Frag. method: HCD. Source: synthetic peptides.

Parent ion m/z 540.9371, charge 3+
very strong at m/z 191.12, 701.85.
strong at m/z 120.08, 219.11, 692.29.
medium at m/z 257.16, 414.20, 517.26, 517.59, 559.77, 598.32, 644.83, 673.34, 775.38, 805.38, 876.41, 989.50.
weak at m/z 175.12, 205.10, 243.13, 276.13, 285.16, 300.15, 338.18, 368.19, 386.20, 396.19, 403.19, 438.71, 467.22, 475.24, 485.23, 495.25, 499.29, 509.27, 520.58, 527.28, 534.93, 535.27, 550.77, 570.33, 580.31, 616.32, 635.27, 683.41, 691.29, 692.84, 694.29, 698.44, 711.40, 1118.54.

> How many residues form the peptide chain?
15 residues in total.

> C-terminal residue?
R, that is, arginine.

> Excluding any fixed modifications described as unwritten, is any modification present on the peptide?
Yes, record carbamidomethylation on C12.

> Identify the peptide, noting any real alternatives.
AFGGGLELALGC[Carbamidomethyl]HYR, probability 0.99

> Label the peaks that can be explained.
* 175.12 = y1
* 338.18 = y2
* 475.24 = y3
* 635.27 = y4
* 692.29 = y5
* 805.38 = y6
* 403.19 = y6 2+
* 876.41 = y7
* 438.71 = y7 2+
* 989.50 = y8
* 495.25 = y8 2+
* 1118.54 = y9
* 559.77 = y9 2+
* 616.32 = y10 2+
* 644.83 = y11 2+
* 673.34 = y12 2+
* 701.85 = y13 2+
* 775.38 = y14 2+
* 517.26 = y14 3+
* 219.11 = b2
* 276.13 = b3
* 550.77 = y9-H2O 2+
* 692.84 = y13-H2O 2+
* 191.12 = a2
* 534.93 = p-H2O 3+
* 535.27 = p-NH3 3+
* 205.10 = FG internal
* 243.13 = LE internal
* 285.16 = GGGL internal
* 300.15 = GLE internal
* 120.08 = immonium F
* 517.59 = y14 3+ M+1